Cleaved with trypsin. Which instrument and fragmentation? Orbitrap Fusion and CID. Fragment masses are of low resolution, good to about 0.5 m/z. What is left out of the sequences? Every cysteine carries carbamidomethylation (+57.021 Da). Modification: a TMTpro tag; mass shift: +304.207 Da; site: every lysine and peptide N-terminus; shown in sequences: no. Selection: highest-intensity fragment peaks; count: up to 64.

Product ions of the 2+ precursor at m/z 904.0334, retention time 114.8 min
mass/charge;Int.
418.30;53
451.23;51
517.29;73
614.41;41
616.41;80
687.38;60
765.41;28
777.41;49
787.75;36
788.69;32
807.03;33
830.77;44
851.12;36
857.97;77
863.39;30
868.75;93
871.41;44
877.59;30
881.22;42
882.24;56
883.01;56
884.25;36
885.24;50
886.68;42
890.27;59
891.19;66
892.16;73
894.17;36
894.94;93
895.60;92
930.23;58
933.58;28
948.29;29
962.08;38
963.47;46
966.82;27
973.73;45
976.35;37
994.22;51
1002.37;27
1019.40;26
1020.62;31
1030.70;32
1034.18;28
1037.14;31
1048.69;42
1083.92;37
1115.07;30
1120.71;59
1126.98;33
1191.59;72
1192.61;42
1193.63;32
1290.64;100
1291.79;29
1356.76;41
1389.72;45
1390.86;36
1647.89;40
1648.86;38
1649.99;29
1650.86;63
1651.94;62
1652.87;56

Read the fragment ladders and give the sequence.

Taking the precursor at m/z 904.0334 with its charge of 2+, we get a neutral mass of 1806.052 Da.

Series: y; read from: C-terminus; start: water plus a proton (19.018):
y1 451.23: +432.21 = K(+304.21)
y2 614.41: +163.18 = Y
y3 777.41: +163.00 = Y
y5 1019.40: +241.99 = a gap that may be E + L/I, or N + Q (this step gives no order)
y6 1120.71: +101.31 = T
y7 1191.59: +70.88 = A
y8 1290.64: +99.05 = V
y9 1389.72: +99.08 = V
Subtracting the last y ion from MH+: 417.34 = L/I with the terminal +304.21

Reading from the N-terminal end, the b series starts at a proton (1.007):
b1 418.30: +417.29 = L/I with the terminal +304.21
b2 517.29: +98.99 = V
b3 616.41: +99.12 = V
b4 687.38: +70.97 = A
b? 1030.70: +343.32 = a gap (residues unknown)
b? 1356.76: +326.06 = maybe Y + Y
MH+ minus water minus the last b ion: 432.29 = K(+304.21)

Together the steps give LVVAT[241.99 Da]YYK, with each open stretch written as its mass. Each L may be isoleucine.

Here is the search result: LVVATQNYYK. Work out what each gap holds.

QN weighs 242.102, for the gap of 241.99.
Calculated mass 1806.054 Da; observed 1806.052 Da.

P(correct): 99%
Annotation:
451.23: y1
614.41: y2
777.41: y3
1019.40: y5
1120.71: y6
1191.59: y7
1290.64: y8
1389.72: y9
418.30: b1
517.29: b2
616.41: b3
687.38: b4
1030.70: b7
1356.76: b9
894.94: p-H2O^2+
1192.61: y7 isotope
1291.79: y8 isotope
1390.86: y9 isotope